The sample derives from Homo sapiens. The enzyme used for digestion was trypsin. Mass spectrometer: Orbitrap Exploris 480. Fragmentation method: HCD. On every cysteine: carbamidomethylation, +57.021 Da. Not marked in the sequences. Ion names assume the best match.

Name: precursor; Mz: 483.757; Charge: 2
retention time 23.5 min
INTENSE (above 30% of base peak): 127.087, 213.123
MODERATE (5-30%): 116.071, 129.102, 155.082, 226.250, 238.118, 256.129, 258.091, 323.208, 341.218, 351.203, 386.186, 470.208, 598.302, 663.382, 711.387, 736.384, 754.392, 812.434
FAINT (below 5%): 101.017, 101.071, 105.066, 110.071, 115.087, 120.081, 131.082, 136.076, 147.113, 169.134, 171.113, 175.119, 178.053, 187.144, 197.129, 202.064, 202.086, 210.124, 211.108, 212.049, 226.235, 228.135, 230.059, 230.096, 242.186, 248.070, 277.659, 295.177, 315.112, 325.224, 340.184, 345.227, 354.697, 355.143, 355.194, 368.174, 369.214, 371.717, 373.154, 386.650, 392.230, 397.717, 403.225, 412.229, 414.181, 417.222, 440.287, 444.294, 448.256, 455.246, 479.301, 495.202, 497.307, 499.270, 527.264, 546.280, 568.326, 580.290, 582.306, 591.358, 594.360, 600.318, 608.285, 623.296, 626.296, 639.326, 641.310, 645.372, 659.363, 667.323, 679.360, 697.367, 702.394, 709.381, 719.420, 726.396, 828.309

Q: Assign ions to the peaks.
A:
213.123	y2
127.087	a2
155.082	b2
754.392	b7
598.302	y5
258.091	int PC
256.129	b3
470.208	y4
812.434	y7
711.387	y6
116.071	y1
386.186	int KPC
238.118	b3-H2O
351.203	b4-H2O
341.218	a4
736.384	b7-H2O
455.246	y8++
369.214	b4
697.367	int PTIKPC
499.270	int IKPC
230.096	int PC-CO
726.396	a7
497.307	b5
242.186	int IK
397.717	y7-H2O++
440.287	int PTIK
228.135	a3
594.360	b6
373.154	y3
479.301	b5-H2O
417.222	b8-H2O++
355.143	y3-H2O

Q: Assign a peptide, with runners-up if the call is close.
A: GPTIKPCPP
Estimated confidence: 0.99

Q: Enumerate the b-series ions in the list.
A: b2, b3, b4, b5, b6 and b7.